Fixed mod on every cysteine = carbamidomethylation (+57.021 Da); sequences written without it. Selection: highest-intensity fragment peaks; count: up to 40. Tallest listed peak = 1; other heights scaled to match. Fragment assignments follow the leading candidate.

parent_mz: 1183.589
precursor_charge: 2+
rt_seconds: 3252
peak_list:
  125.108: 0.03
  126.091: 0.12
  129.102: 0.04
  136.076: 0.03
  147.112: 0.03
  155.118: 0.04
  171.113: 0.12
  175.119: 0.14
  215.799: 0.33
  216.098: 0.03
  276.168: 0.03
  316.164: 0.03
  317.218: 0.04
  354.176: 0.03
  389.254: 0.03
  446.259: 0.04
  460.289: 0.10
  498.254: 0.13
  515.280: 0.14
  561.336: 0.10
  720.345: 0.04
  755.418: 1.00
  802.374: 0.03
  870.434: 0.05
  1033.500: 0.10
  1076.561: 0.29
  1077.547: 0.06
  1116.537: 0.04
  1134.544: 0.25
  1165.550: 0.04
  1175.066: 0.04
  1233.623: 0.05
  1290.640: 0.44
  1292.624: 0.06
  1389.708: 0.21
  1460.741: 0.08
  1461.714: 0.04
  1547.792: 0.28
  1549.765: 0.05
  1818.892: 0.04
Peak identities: y1 +R (175.12), y2 +T (276.17), y3 +L (389.25), y4 +A (460.29), y5 +T (561.34), y7 +GH (755.42), y8 +D (870.43), y9 +Y (1033.50), y10 +T (1134.54), y11 +V (1233.62), y12 +G (1290.64), y13 +V (1389.71), y14 +A (1460.74), y15 +S (1547.79), b1 +[+42.0106]-K (171.11), b6 (720.35), b2-H2O (316.16), b7-NH3 (802.37), b11-NH3 (1116.54), precursor-NH3++ (1175.07), internal-SQ (216.10), immonium Y (136.08)
Putative peptide: [+42.0106]-KYSQGNVSAVGVTYDGHTALTR
Posterior probability: 90%
Modified residues: acetylation on the N-terminus
Calculated mass: 2365.1662 Da
Share of listed intensity explained: 67%
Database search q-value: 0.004
Residues whose order the peaks leave open: Y2-N6, G16-H17

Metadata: The enzyme used for digestion was trypsin. The instrument used was Q Exactive.